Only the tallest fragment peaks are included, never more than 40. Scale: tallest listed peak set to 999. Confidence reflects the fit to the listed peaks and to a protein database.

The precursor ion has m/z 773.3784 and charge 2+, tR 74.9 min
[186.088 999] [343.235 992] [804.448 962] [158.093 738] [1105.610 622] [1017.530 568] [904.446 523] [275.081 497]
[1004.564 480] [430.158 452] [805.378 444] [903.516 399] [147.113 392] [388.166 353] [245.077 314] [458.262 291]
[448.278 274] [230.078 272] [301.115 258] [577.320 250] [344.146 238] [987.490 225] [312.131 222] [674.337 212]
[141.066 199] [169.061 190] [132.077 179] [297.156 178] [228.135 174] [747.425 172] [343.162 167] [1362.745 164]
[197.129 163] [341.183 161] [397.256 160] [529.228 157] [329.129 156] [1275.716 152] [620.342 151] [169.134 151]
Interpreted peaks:
- b2, 186.088
- y3, 343.235
- a2, 158.093
- y9, 1017.530
- y8, 904.446
- b4, 430.158
- y7, 805.378
- y1, 147.113
- int. DE, 245.077
- y4, 458.262
- b3, 301.115
- int. DEV, 344.146
- y6, 674.337
- b2-NH3, 169.061
- int. PV, 197.129
- b5, 529.228
- int. PV-CO, 169.134
Top hit: NADEVIVMTDDPVK (confidence 99%)
PTMs: none; Molecular formula: C65H108N16O25S; Intensity explained: 52%; Bond coverage: 10 of 13; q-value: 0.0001; From protein: Phosphate acyltransferase (plsX, Q8RGX8); Taxon: Fusobacterium nucleatum

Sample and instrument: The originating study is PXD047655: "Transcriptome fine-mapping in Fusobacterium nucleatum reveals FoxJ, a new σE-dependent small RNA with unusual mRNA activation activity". This sample is of Fusobacterium nucleatum subsp. nucleatum ATCC 23726 origin. Sample conditions: strain: ATCC 23726; material: cells; genome: NZ_CP028109.1. Digested with trypsin. Fragment spectra were generated by HCD and measured on Orbitrap Fusion.